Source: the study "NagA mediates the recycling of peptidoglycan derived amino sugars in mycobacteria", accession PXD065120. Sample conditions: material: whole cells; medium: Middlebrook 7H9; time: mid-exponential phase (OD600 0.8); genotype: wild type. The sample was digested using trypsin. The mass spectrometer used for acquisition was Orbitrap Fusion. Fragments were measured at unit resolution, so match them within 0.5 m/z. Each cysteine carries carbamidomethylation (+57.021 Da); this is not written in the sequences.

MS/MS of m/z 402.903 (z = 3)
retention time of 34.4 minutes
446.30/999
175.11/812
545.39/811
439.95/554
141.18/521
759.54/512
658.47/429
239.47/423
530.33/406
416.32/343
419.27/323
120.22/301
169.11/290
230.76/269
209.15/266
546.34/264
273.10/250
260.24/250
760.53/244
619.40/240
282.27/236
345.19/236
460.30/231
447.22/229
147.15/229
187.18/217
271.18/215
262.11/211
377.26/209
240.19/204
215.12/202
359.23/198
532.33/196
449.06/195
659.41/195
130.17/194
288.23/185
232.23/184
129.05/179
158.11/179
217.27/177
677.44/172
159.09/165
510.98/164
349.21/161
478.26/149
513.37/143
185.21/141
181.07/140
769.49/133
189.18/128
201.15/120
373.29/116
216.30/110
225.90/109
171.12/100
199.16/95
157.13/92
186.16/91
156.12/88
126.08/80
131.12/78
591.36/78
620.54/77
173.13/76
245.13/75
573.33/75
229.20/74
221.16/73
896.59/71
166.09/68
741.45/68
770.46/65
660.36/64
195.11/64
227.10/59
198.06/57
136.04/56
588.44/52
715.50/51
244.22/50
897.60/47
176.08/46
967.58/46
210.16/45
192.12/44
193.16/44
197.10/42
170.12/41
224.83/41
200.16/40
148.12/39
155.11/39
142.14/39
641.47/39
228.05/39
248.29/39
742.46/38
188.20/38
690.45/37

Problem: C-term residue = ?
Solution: Residue: arginine (R).

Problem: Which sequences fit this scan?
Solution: APAAHTLVSALR (confidence 99%)

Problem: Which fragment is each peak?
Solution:
  175.11 y1 +R
  288.23 y2 +L
  359.23 y3 +A
  446.30 y4 +S
  545.39 y5 +V
  658.47 y6 +L
  759.54 y7 +T
  896.59 y8 +H
  449.06 y8^2
  967.58 y9 +A
  169.11 b2 +AP
  240.19 b3 +A
  460.30 b10^2
  157.13 y1-18
  158.11 y1-17
  271.18 y2-17
  641.47 y6-17
  741.45 y7-18
  439.95 y8-18^2
  141.18 a2
  447.22 y4 iso1
  546.34 y5 iso1
  659.41 y6 iso1
  760.53 y7 iso1
  897.60 y8 iso1

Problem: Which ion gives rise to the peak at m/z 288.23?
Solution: What appears at m/z 288.23 is y2, namely the last 2 residues (LR), charge 1+.

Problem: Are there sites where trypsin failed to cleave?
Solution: No.